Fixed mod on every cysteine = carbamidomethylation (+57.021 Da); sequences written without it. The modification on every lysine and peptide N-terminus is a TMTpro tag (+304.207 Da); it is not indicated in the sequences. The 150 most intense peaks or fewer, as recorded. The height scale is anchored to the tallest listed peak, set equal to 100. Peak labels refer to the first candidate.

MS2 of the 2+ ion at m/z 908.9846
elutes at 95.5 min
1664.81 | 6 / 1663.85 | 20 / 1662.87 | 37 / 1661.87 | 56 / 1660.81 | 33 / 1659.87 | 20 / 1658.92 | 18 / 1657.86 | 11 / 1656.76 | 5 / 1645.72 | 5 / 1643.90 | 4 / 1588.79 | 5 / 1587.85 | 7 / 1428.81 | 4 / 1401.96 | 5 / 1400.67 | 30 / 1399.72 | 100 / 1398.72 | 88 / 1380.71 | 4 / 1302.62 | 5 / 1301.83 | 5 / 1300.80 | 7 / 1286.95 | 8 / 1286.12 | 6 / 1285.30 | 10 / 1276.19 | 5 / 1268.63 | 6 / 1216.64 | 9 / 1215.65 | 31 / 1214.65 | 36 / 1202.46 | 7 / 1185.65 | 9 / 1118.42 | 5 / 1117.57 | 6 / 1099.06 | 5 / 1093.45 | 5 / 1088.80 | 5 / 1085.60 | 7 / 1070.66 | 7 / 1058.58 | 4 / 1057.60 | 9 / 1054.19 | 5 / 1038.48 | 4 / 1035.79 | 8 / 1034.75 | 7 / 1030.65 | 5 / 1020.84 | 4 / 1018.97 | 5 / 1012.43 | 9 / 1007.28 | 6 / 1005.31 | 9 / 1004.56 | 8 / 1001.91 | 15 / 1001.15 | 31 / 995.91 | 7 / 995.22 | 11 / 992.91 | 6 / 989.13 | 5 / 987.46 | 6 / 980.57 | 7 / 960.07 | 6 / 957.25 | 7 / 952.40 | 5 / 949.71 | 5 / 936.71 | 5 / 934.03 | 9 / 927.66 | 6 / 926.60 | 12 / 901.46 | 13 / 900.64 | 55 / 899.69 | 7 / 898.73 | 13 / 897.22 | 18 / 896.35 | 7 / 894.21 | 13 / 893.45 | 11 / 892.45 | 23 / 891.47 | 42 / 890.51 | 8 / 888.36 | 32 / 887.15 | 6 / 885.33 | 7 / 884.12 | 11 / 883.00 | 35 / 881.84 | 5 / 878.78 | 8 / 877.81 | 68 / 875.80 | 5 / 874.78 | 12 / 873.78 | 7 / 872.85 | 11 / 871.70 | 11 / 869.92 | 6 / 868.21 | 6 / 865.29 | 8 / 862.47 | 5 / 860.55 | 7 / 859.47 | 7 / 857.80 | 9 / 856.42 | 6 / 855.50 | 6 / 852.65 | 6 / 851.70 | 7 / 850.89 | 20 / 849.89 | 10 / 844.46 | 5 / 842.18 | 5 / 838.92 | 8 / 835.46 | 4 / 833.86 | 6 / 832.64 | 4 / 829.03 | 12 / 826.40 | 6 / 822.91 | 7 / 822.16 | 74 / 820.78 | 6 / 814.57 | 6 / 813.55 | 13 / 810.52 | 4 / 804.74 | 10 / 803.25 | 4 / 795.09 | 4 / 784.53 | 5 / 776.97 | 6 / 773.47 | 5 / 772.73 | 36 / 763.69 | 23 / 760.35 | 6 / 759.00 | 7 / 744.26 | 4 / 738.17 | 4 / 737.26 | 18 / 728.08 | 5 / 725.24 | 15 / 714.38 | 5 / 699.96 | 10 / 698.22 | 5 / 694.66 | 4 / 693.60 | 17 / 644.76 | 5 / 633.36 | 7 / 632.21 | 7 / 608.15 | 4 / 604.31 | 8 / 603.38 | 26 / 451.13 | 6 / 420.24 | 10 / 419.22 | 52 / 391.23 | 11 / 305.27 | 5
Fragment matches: 760.35 = y6; 891.47 = y7 +M; 1004.56 = y8 +L; 1117.57 = y9 +L; 1214.65 = y10 +P; 1398.72 = y12 +PS; 699.96 = y12(2+); 419.22 = b1 +N; 603.38 = b3 +PS; 813.55 = b5 +PL; 926.60 = b6 +L; 1057.60 = b7 +M; 1185.65 = b8 +Q; 987.46 = y8-17; 1380.71 = y12-18; 391.23 = a1; 420.24 = b1 isotope; 604.31 = b3 isotope; 814.57 = b5 isotope; 892.45 = y7 isotope; 927.66 = b6 isotope; 1058.58 = b7 isotope; 1118.42 = y9 isotope; 1215.65 = y10 isotope
Candidates, best first:
#1 NPSPLLMQNQNTR (99%)
Mods: only the fixed ones
Mass error: -2.2 ppm
Bonds covered: 7 of 12
Source protein: Centriolar coiled-coil protein of 110 kDa (CCP110, O43303)
Residues: 549-561

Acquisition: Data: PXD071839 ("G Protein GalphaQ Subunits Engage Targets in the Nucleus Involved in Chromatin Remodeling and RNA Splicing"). Sampled organism(s): Homo sapiens. The protease used was trypsin. Instrument and fragmentation method: Orbitrap Fusion, CID. MS2 resolution: low (0.5 m/z tolerance).